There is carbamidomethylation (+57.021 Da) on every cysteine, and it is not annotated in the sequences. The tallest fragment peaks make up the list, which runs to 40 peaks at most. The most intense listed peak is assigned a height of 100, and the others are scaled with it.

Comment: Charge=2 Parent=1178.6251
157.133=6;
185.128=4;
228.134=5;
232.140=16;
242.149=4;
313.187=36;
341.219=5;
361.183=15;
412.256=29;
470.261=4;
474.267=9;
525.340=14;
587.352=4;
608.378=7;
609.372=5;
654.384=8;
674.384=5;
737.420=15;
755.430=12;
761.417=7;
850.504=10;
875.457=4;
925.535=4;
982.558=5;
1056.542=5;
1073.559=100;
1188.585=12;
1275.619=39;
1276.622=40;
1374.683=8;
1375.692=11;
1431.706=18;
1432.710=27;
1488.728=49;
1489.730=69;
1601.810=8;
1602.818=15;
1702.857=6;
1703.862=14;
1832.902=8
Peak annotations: y10 at 1073.559, y15 M+1 at 1489.730, y15 at 1488.728, y12 M+1 at 1276.622, y12 at 1275.619, b3 at 313.187, b4 at 412.256, y14 M+1 at 1432.710, y14 at 1431.706, y2 at 232.140, b7-H2O at 737.420, y3 at 361.183, b5 at 525.340, y11 at 1188.585, b7 at 755.430, y13 M+1 at 1375.692, b8-H2O at 850.504, y4 at 474.267, b6 at 654.384, y16 at 1601.810, y13 at 1374.683, y7 at 761.417, a2 at 157.133, y17 at 1702.857, int IQV at 341.219, int QV at 228.134, y6 at 674.384, y10-NH3 at 1056.542, b10 at 982.558, int QVLE at 470.261, y5 at 587.352, b9 at 925.535, int IQ at 242.149, b2 at 185.128, y8 at 875.457
Match: AIQVLETLGGVSDPTNSSLIEGR
P(correct): 0.99
PTMs: none
Elemental formula: C100H170N28O37
Calculated monoisotopic mass: 2355.2282 Da
Mass error: +3.2 ppm
Matched intensity: 93%
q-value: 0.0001
Order not shown by the fragments: A1-I2, P14-T15, G22-R23

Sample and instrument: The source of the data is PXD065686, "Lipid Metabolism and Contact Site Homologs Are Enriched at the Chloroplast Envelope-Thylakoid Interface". Sample from Lathyrus oleraceus. Digestion of the proteins employed trypsin. MS instrument: Orbitrap Eclipse.